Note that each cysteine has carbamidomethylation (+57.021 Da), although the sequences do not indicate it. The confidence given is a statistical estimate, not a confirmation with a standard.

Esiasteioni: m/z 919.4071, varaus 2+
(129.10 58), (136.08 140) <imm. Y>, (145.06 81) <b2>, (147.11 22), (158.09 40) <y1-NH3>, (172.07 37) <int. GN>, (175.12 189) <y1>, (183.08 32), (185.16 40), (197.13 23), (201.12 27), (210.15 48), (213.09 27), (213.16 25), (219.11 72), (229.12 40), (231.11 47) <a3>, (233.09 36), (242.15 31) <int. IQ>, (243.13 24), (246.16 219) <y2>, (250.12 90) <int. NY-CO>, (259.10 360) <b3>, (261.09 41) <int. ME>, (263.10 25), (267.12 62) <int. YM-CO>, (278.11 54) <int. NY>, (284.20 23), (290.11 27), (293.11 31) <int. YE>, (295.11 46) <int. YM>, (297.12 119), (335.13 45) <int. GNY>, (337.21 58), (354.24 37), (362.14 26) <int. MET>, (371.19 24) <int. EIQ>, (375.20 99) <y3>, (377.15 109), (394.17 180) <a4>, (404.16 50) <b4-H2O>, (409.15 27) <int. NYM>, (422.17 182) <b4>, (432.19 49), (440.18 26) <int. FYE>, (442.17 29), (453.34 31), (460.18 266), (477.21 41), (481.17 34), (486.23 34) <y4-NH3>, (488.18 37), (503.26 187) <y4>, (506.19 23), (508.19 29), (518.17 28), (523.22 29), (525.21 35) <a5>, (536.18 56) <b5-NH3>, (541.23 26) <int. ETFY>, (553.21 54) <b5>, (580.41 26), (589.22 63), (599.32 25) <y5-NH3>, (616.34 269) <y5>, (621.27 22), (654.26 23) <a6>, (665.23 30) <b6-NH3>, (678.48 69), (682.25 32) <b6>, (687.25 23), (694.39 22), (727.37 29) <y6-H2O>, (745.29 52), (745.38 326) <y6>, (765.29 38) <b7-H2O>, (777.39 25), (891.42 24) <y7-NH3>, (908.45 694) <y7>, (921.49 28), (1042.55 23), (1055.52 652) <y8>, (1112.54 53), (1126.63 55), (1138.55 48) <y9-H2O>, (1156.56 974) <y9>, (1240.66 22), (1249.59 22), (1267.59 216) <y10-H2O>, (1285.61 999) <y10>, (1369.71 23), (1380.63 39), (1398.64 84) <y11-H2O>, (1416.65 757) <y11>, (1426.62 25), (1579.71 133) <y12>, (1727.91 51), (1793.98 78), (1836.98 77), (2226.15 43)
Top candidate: SGNYMETFYEIQEAR (99%)
PTMs: none | Monoisotopic mass: 1836.7989 Da | Precursor mass error: +0.4 ppm | Explained intensity: 77% | Bonds covered: 13 of 14 | Source protein: Gamma-tubulin complex component (LOC112290340, A0A7I4F3G3) | Order taken from the database: S1-G2

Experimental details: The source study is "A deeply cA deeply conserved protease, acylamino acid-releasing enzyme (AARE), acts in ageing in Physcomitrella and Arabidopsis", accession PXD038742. The study examines the role of acylamino acid-releasing enzymes (AARE), proteases acting on oxidized proteins, in plant ageing in the moss Physcomitrella and in Arabidopsis. Proteomics here covers immunoprecipitations of Citrine-tagged PpAARE isoforms from Physcomitrella protonema to identify the tagged protein and its interaction partners, including other AARE isoforms. Digestion protease: trypsin. These spectra were measured on Q Exactive.